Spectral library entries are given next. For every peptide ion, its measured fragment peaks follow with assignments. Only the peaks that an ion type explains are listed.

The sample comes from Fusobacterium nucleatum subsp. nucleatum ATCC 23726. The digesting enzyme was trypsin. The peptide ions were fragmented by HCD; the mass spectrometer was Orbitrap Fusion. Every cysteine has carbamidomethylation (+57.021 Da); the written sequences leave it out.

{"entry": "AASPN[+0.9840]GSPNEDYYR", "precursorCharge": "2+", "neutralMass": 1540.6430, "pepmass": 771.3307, "m_z": [136.076,143.081,145.061,157.097,159.076,167.081,175.119,185.092,212.103,213.087,230.114,251.103,260.088,270.109,279.098,282.109,300.119,321.156,338.183,341.146,357.141,442.161,456.173,478.710,501.246,522.226,568.238,599.246,616.274,647.772,656.777,691.287,745.317,859.361,939.389,956.413,1043.444,1100.466,1197.482,1198.474,1215.493,1294.539,1312.547], "ab": [0.36,0.18,0.07,0.17,0.03,0.06,0.21,0.13,0.04,0.18,0.10,0.13,0.04,0.11,0.42,0.05,0.03,0.03,0.07,0.03,0.20,0.50,0.04,0.17,0.37,0.04,0.03,0.04,0.17,0.16,0.95,0.04,0.09,0.12,0.06,1.00,0.25,0.46,0.08,0.10,0.74,0.06,0.15], "label": ["imm. Y","b2","int GS","int SP-CO","int AS","int SP-H2O","y1","int SP","b3-H2O","int PN[+0.9840]","b3","int DY-CO","int N[+0.9840]GS","int PN[+0.9840]G","int DY","int SPN[+0.9840]-H2O","int SPN[+0.9840]","y2-NH3","y2","int PNE","int SPN[+0.9840]G","int DYY","int PNED","y7++","y3","y8++","b7-H2O","y4-NH3","y4","y11-H2O++","y11++","y12-H2O++","y5","y6","y7-NH3","y7","y8","y9","y10-H2O","y10-NH3","y10","y11-H2O","y11"]}
Estimated probability: 99%

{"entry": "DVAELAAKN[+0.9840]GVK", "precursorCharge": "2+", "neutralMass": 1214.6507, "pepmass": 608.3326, "m_z": [129.102,130.086,147.113,187.108,215.103,228.172,258.145,286.140,296.161,303.203,314.172,385.209,387.187,400.220,401.246,415.183,418.230,456.760,465.768,501.284,546.325,617.363,688.400,801.484,930.526,1001.564], "ab": [0.75,0.33,0.52,1.00,0.62,0.05,0.04,0.27,0.04,0.23,0.14,0.05,0.04,0.14,0.07,0.14,0.46,0.05,0.04,0.09,0.12,0.17,0.32,0.22,0.11,0.13], "label": ["y1-H2O","y1-NH3","y1","a2","b2","y2-H2O","a3","b3","int AEL-H2O","y3","int AEL","int AELA","a4","y4-H2O","y8++","b4","y4","y9-H2O++","y9++","y10++","y5","y6","y7","y8","y9","y10"]}
Estimated probability: 99%